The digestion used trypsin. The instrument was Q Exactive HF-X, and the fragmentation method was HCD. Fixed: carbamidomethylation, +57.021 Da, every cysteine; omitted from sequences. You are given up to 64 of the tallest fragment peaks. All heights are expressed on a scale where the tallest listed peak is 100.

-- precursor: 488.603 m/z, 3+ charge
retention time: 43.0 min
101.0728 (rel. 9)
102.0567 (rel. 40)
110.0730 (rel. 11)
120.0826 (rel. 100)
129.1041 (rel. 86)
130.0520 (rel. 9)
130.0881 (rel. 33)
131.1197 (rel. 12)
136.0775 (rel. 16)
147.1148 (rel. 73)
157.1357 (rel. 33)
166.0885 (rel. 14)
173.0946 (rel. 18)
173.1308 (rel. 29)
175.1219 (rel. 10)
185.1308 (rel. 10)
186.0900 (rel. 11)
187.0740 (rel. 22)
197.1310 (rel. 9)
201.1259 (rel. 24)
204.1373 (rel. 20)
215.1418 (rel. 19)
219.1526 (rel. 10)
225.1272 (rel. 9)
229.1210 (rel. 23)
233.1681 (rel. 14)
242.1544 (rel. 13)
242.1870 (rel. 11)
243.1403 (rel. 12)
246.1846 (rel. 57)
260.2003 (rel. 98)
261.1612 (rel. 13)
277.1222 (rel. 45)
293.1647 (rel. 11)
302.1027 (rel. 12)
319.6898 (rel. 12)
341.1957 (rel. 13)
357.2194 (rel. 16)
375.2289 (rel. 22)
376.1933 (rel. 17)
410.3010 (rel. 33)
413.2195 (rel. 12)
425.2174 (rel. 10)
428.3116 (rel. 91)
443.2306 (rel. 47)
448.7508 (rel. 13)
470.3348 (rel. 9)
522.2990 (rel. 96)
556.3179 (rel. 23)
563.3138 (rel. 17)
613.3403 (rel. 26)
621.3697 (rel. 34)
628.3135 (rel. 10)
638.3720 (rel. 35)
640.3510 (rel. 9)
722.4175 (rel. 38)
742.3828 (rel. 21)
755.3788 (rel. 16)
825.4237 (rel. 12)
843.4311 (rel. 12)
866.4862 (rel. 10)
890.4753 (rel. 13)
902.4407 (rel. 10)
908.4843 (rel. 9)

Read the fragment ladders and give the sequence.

The neutral mass calculated from the precursor m/z 488.603 and charge 3+ is 1462.787 Da.

Start at 19.018 (water plus a proton) and follow the y series from the C-terminus:
y1 147.1148: +128.0970 = K
y2 246.1846: +99.0698 = V
y3 375.2289: +129.0443 = E
y4 522.2990: +147.0701 = F
y5 621.3697: +99.0707 = V
y6 722.4175: +101.0478 = T
y ion 908.4843: +186.0668 = a gap that fits W, or A + D, or E + G (order open)
Spacing between the final y ion and MH+: 555.31 = an unassigned stretch

For the b series, read from the N-terminus and start from a proton (1.007):
b ion 443.2306: +442.2233 = an unassigned stretch
b ion 556.3179: +113.0873 = L/I
b ion 613.3403: +57.0224 = G
b ion 742.3828: +129.0425 = E
b ion 843.4311: +101.0483 = T

Together the steps give (442.2233 Da)LGETVFEVK, with each open stretch written as its mass. L = Leu or Ile.

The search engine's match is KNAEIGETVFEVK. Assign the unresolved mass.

KNAE accounts for the 442.2233 gap (calc. 442.218).
Calculated mass 1462.767 Da; observed 1462.787 Da.

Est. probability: 99%
Fragment ions:
  102.0567 imm(E)
  120.0826 imm(F)
  129.1041 y1-H2O
  130.0881 y1-NH3
  147.1148 y1
  246.1846 y2
  357.2194 y3-H2O
  375.2289 y3
  376.1933 internal VFE
  425.2174 b4-H2O
  443.2306 b4
  522.2990 y4
  556.3179 b5
  613.3403 b6
  621.3697 y5
  722.4175 y6
  742.3828 b7
  825.4237 b8-H2O
  843.4311 b8
  890.4753 y8-H2O
  908.4843 y8